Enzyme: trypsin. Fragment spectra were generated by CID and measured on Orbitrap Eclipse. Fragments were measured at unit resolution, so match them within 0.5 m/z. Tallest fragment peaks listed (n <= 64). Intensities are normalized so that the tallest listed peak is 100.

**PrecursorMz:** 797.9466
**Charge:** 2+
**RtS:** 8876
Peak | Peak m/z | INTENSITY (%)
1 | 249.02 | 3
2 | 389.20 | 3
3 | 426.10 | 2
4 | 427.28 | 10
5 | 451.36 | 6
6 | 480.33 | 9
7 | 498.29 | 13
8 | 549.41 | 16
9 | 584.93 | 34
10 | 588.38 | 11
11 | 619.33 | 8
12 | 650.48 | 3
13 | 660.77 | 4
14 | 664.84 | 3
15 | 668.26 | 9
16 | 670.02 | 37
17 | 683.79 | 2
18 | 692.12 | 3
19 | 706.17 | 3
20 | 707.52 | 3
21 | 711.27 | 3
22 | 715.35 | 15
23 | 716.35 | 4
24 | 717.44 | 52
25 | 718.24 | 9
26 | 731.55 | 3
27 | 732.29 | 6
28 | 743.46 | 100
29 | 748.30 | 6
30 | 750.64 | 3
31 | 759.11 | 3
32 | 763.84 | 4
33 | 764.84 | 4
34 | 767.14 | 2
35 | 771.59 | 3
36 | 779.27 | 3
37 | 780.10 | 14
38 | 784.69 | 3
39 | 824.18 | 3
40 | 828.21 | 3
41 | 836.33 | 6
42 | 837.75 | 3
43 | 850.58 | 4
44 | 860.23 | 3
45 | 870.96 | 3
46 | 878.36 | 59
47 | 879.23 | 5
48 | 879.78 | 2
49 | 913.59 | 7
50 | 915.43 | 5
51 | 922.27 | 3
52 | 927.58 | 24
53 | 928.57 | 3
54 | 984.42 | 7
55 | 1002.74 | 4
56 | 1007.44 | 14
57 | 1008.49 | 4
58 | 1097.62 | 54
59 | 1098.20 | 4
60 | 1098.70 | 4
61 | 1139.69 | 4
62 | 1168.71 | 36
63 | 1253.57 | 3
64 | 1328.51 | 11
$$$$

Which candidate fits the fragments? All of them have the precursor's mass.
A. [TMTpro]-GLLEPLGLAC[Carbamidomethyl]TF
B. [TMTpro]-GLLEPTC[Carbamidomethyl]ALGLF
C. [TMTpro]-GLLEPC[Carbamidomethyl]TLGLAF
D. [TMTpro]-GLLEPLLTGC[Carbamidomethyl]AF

The answer is A, [TMTpro]-GLLEPLGLAC[Carbamidomethyl]TF. Matched b and y ions by option: 12 for A, 5 for B, 4 for C and 6 for D.

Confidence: 0.99
Annotated peaks: 427.28 = y3, 498.29 = y4, 668.26 = y6, 878.36 = y8, 1007.44 = y9, 588.38 = b3, 717.44 = b4, 927.58 = b6, 1097.62 = b8, 1168.71 = b9, 249.02 = y2-H2O, 879.23 = y8 iso1, 928.57 = b6 iso1, 1008.49 = y9 iso1